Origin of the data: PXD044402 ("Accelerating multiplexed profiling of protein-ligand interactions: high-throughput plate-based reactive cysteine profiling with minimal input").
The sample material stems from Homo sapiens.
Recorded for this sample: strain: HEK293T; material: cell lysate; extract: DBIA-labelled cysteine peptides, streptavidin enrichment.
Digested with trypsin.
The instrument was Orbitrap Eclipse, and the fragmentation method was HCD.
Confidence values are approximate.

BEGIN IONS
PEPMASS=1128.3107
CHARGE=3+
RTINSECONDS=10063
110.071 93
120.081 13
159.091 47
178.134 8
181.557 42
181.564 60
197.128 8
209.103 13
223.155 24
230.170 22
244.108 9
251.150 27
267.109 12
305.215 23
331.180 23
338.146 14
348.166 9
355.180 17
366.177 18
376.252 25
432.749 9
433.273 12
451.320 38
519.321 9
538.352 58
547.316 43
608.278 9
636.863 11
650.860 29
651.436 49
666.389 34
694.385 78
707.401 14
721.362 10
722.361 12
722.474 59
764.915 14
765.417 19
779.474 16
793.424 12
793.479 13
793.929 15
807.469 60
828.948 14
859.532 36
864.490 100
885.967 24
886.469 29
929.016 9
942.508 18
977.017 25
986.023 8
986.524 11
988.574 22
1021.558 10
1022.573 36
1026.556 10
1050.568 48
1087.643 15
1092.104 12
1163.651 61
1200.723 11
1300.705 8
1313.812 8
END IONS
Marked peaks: 451.320 (y1+ +K(tmtpro)) | 538.352 (y2+ +S) | 651.436 (y3+ +L) | 722.474 (y4+ +A) | 859.532 (y5+ +H) | 988.574 (y6+ +E) | 1087.643 (y7+ +V) | 1200.723 (y8+ +L) | 1313.812 (y9+ +L) | 376.252 (b1+ +(tmtpro)-A) | 433.273 (b2+ +G) | 547.316 (b3+ +N) | 694.385 (b4+ +F) | 807.469 (b5+ +I) | 864.490 (b6+ +G) | 1050.568 (b7+ +W) | 1163.651 (b8+ +L) | 1300.705 (b9+ +H) | 650.860 (b9++) | 707.401 (b10++ +I) | 764.915 (b11++ +D) | 793.424 (b12++ +G) | 828.948 (b13++ +A) | 885.967 (b14++ +N) | 942.508 (b15++ +L) | 986.023 (b16++ +S) | 1092.104 (b18++ +VL) | 977.017 (b16-H2O++) | 1026.556 (b17-H2O++) | 519.321 (a3+) | 666.389 (a4+) | 779.474 (a5+) | 1022.573 (a7+) | 209.103 (internal HA) | 223.155 (internal LH-CO) | 244.108 (internal GW) | 251.150 (internal LH) | 267.109 (internal EH) | 338.146 (internal EHA) | 366.177 (internal HID) | 110.071 (imm. H) | 120.081 (imm. F) | 159.091 (imm. W) | 305.215 (tag ion) | 765.417 (b11++ 13C) | 793.929 (b12++ 13C) | 886.469 (b14++ 13C) | 986.524 (b16++ 13C)
Assignment: (tmtpro)-AGNFIGWLHIDGANLSVLLVEHALSK(tmtpro) (prob. 0.99)
Mods: a TMTpro tag on the N-terminus and a TMTpro tag on K26; Chemical formula: C144[13C]14H250N36[15N]4O41; Precursor error: +1.3 ppm; Intensity explained: 83%; Cleavages seen: 25 of 25; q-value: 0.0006; Organism: Homo sapiens; Measured neutral mass: 3381.910 Da